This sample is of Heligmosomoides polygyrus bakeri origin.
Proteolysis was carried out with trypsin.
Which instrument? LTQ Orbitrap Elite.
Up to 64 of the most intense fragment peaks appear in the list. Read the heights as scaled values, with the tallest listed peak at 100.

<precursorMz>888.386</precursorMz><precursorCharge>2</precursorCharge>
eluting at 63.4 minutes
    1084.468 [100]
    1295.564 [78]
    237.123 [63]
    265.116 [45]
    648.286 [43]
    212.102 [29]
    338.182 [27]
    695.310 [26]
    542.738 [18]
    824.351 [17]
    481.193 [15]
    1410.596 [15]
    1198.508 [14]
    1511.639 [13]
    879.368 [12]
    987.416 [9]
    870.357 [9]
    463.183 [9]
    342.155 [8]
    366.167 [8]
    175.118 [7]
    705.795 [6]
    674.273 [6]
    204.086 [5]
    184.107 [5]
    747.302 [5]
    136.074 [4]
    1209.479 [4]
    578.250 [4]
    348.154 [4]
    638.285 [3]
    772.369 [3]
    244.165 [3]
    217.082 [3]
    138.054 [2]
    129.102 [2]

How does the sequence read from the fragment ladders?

The 2+ precursor at m/z 888.386 corresponds to a neutral mass of 1774.757 Da.

y ions: C-terminus first, starting mass water plus a proton (19.018):
y1 175.118: +156.100 = R
y2 338.182: +163.064 = Y
y? 638.285: +300.103 = a gap (could be H + Y, or N + W, in either order)
y? 695.310: +57.025 = G
y? 824.351: +129.041 = E
y? 987.416: +163.065 = Y
y? 1084.468: +97.052 = P
y? 1198.508: +114.040 = N
y? 1295.564: +97.056 = P
y? 1410.596: +115.032 = D
y? 1511.639: +101.043 = T
Mass difference, last y ion to MH+: 264.13 = a gap (could be T + Y, in either order)

b ions read from the N-terminal end; the starting point is a proton (1.007):
b2 265.116: +264.109 = a gap (could be T + Y, in either order)
b3 366.167: +101.051 = T
b4 481.193: +115.026 = D
b5 578.250: +97.057 = P

What the steps support is [gap 264.109]TDPNPYEG[gap 300.103]YR; they leave the rest open.

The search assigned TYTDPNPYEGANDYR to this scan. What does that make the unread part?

264.109 Da is TY, whose residues add up to 264.111.
300.103 Da is AND, whose residues add up to 300.107.
Its calculated mass is 1774.743 Da, and the precursor gives 1774.757.

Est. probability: 0.90
What each peak is: 136.074 -> imm(Y), 175.118 -> y1+, 184.107 -> internal-PN-CO, 212.102 -> internal-PN, 217.082 -> internal-TD, 237.123 -> a2+, 265.116 -> b2+, 338.182 -> y2+, 348.154 -> b3-H2O+, 366.167 -> b3+, 463.183 -> b4-H2O+, 481.193 -> b4+, 542.738 -> y9++, 578.250 -> b5+, 638.285 -> y5+, 648.286 -> y11++, 674.273 -> b6-H2O+, 695.310 -> y6+, 705.795 -> y12++, 824.351 -> y7+, 879.368 -> parent-H2O++, 987.416 -> y8+, 1084.468 -> y9+, 1198.508 -> y10+, 1295.564 -> y11+, 1410.596 -> y12+, 1511.639 -> y13+